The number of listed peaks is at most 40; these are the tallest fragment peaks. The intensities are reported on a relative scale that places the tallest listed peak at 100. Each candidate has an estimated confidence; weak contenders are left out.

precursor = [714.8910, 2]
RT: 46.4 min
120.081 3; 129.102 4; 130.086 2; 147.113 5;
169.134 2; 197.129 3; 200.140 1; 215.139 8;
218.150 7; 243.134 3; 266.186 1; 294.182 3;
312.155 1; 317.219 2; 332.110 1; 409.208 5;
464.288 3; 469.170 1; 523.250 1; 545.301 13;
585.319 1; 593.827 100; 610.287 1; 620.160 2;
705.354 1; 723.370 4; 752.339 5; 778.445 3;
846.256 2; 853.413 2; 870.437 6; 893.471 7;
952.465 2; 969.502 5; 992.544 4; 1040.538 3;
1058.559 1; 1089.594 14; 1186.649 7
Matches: {"ELPPVDNSIFVAK": "99%"}
PTMs: none
Chemical formula: C66H105N15O20
Theoretical neutral mass: 1427.7660 Da
Explained intensity: 85%
Organism: Homo sapiens
Order not fixed by the main ion series: E1-L2, N7-I9
Fragment assignments:
120.081 → imm. F
129.102 → y1-H2O
130.086 → y1-NH3
147.113 → y1
169.134 → PV-CO internal
197.129 → PV internal
200.140 → y2-H2O
215.139 → a2
218.150 → y2
243.134 → b2
294.182 → PPV internal
312.155 → PVD internal
317.219 → y3
409.208 → PPVD internal
464.288 → y4
523.250 → PPVDN internal
545.301 → y10^2+
585.319 → y11-NH3^2+
593.827 → y11^2+
610.287 → PPVDNS internal
778.445 → y7
893.471 → y8
992.544 → y9
1089.594 → y10
1186.649 → y11

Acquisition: Organism: Homo sapiens. Acquired with HCD fragmentation.